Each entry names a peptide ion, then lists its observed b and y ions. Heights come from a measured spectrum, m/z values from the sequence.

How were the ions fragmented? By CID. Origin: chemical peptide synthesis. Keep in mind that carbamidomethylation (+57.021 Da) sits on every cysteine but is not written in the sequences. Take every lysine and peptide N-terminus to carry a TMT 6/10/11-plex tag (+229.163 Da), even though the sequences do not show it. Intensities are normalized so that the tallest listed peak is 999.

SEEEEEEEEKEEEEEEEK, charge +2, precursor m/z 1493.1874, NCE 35
[446.245] 60 "b2"
[505.318] 140 "y2"
[575.287] 200 "b3"
[634.361] 280 "y3"
[704.330] 320 "b4"
[763.404] 260 "y4"
[818.920] 140 "y9(2+)"
[833.373] 320 "b5"
[853.904] 70 "b10(2+)"
[883.441] 100 "y10(2+)"
[892.446] 460 "y5"
[918.425] 80 "b11(2+)"
[947.962] 90 "y11(2+)"
[962.415] 539 "b6"
[982.947] 50 "b12(2+)"
[1012.483] 100 "y12(2+)"
[1021.489] 310 "y6"
[1047.468] 180 "b13(2+)"
[1077.005] 250 "y13(2+)"
[1091.458] 549 "b7"
[1111.989] 270 "b14(2+)"
[1141.526] 350 "y14(2+)"
[1150.531] 509 "y7"
[1176.511] 250 "b15(2+)"
[1206.047] 290 "y15(2+)"
[1220.500] 879 "b8"
[1241.032] 290 "b16(2+)"
[1270.569] 200 "y16(2+)"
[1279.574] 779 "y8"
[1305.553] 559 "b17(2+)"
[1335.090] 230 "y17(2+)"
[1349.543] 819 "b9"
[1636.832] 999 "y9"
[1706.801] 669 "b10"
[1765.874] 599 "y10"
[1835.844] 829 "b11"
[1894.917] 569 "y11"
[1964.886] 589 "b12"

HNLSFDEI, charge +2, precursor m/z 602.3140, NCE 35
[341.198] 20 "b4(2+)"
[367.229] 30 "b1"
[376.171] 30 "y3"
[414.732] 20 "b5(2+)"
[472.245] 330 "b6(2+)"
[481.272] 60 "b2"
[523.240] 250 "y4"
[536.767] 999 "b7(2+)"
[681.388] 100 "b4"
[723.356] 20 "y6"
[828.457] 130 "b5"
[837.399] 10 "y7"
[943.484] 110 "b6"
[1072.526] 20 "b7"

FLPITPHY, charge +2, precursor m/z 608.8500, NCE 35
[319.140] 110 "y2"
[377.239] 50 "b1"
[416.193] 450 "y3"
[490.323] 160 "b2"
[517.241] 50 "y4"
[518.313] 629 "b7(2+)"
[587.375] 440 "b3"
[700.460] 180 "b4"
[727.377] 50 "y6"
[801.507] 999 "b5"
[840.461] 20 "y7"
[898.560] 20 "b6"

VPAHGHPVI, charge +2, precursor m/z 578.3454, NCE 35
[231.170] 30 "y2"
[317.697] 30 "b4(2+)"
[328.223] 340 "y3"
[329.239] 260 "b1"
[330.185] 40 "y6(2+)"
[346.208] 40 "b5(2+)"
[414.738] 659 "b6(2+)"
[463.264] 220 "b7(2+)"
[465.282] 30 "y4"
[497.328] 70 "b3"
[512.798] 749 "b8(2+)"
[522.303] 180 "y5"
[634.387] 220 "b4"
[659.362] 30 "y6"
[691.409] 250 "b5"
[827.452] 200 "y8"
[828.468] 999 "b6"

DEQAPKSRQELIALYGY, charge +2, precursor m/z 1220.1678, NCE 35
[345.197] 30 "b1"
[474.240] 70 "b2"
[602.298] 130 "b3"
[656.848] 10 "y11(2+)"
[673.335] 140 "b4"
[685.893] 40 "b8(2+)"
[699.371] 10 "y6"
[749.923] 60 "b9(2+)"
[770.388] 20 "b5"
[814.444] 350 "b10(2+)"
[870.986] 270 "b11(2+)"
[884.004] 70 "y13(2+)"
[919.522] 100 "y14(2+)"
[927.528] 370 "b12(2+)"
[941.498] 30 "y8"
[963.046] 999 "b13(2+)"
[983.552] 80 "y15(2+)"
[1019.589] 859 "b14(2+)"
[1048.073] 350 "y16(2+)"
[1101.120] 340 "b15(2+)"
[1127.646] 70 "b6"
[1129.631] 340 "b16(2+)"
[1225.658] 20 "y10"
[1312.690] 80 "y11"
[1370.779] 40 "b8"
[1498.838] 20 "b9"
[1627.880] 40 "b10"
[1669.948] 10 "y12"
[1740.964] 20 "b11"
[1767.000] 210 "y13"
[1838.037] 70 "y14"
[1854.049] 30 "b12"
[1925.086] 10 "b13"
[1966.096] 30 "y15"